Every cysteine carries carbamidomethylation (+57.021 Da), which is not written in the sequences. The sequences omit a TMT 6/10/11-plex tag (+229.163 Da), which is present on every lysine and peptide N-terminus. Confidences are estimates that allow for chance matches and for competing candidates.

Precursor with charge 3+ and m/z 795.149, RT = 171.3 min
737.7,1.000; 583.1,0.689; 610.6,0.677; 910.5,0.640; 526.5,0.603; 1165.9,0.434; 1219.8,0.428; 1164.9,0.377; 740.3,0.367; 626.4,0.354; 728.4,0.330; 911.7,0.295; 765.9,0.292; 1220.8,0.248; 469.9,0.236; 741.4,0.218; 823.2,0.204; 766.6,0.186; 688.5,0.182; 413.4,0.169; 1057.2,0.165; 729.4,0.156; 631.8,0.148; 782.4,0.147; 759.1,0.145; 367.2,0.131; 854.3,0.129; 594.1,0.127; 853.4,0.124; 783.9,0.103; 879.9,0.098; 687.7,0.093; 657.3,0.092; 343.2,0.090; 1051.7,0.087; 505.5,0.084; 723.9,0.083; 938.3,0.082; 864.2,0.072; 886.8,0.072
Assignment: AALTAAPILLPLVGLNPDAAPR (99%)
Mods: only the fixed ones; Calculated monoisotopic mass: 2382.4202 Da; Protein: Guanylate cyclase domain-containing protein (PAPYR_8478, A0ABQ8UF41); Residues: 461-482; Order not shown by the fragments: A1-A5, P17-A19, A20-R22
Explained peaks:
y3 343.2
b7^2 413.4
b8^2 469.9
y10^2 505.5
b9^2 526.5
b10^2 583.1
y12^2 610.6
y6 626.4
b11^2 631.8
b5 657.3
y14^2 723.9
b6 728.4
b6 iso1 729.4
b13^2 737.7
y7 740.3
y7 iso1 741.4
b14^2 765.9
y8 853.4
y17^2 864.2
b16^2 879.9
y9 910.5
y9 iso1 911.7
b9 1051.7
b10 1164.9
y12 1219.8
y12 iso1 1220.8

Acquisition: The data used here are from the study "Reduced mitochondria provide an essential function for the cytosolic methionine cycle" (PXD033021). Organism(s): Paratrimastix pyriformis. The sample: material: cells; tmt channels: differential centrifugation subcellular fractions (LOPIT). Digested with trypsin. Mass spectrometer: Orbitrap Fusion. Fragmentation method: CID. Fragment masses are of low resolution, good to about 0.5 m/z.